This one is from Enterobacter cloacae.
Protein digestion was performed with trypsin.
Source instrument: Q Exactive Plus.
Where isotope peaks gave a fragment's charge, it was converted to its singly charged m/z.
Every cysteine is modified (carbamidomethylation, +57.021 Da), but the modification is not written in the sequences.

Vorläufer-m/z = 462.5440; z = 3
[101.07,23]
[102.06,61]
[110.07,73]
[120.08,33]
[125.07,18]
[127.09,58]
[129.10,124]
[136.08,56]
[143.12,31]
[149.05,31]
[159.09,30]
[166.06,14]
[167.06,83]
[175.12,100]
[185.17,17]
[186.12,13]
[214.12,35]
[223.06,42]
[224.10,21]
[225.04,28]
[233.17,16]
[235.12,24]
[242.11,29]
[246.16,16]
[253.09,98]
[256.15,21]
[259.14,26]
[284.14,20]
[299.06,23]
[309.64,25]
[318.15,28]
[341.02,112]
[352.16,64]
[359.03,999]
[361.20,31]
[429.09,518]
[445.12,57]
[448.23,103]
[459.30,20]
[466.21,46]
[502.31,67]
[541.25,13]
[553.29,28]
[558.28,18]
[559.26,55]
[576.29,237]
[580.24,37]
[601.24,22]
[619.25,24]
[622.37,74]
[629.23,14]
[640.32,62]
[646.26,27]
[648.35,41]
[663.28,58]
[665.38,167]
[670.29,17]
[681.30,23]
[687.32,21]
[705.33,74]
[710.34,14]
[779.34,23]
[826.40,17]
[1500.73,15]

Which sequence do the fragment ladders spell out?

A precursor at m/z 462.5440 with charge 3+ means a neutral mass of 1384.610 Da.

y series from the C-terminal end, starting value H2O + H+ (19.018):
y1 175.12: +156.10 = R
y2 361.20: +186.08 = W
y3 448.23: +87.03 = S
y4 576.29: +128.06 = Q
y5 705.33: +129.04 = E
Last y ion to whole peptide (MH+): 680.29 = a gap that this step does not resolve

b series, read from the N-terminus, starting from a proton (1.007):
b2 253.09: +252.08 = a gap that fits D + H (order open)
b3 352.16: +99.07 = V
b4 466.21: +114.05 = N
b5 580.24: +114.03 = N
b6 681.30: +101.06 = T

Sequence with mass gaps: [gap 252.08]VNNTEQSWR.

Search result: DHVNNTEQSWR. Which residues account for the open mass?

252.08 Da is DH, whose residues add up to 252.086.
The peptide's calculated mass is 1384.612 Da.

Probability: 99%
Peak labels:
* 175.12 = y1
* 361.20 = y2
* 448.23 = y3
* 576.29 = y4
* 705.33 = y5
* 253.09 = b2
* 352.16 = b3
* 466.21 = b4
* 580.24 = b5
* 681.30 = b6
* 558.28 = y4-H2O
* 559.26 = y4-NH3
* 687.32 = y5-H2O
* 663.28 = b6-H2O
* 101.07 = imm. Q
* 102.06 = imm. E
* 110.07 = imm. H
* 159.09 = imm. W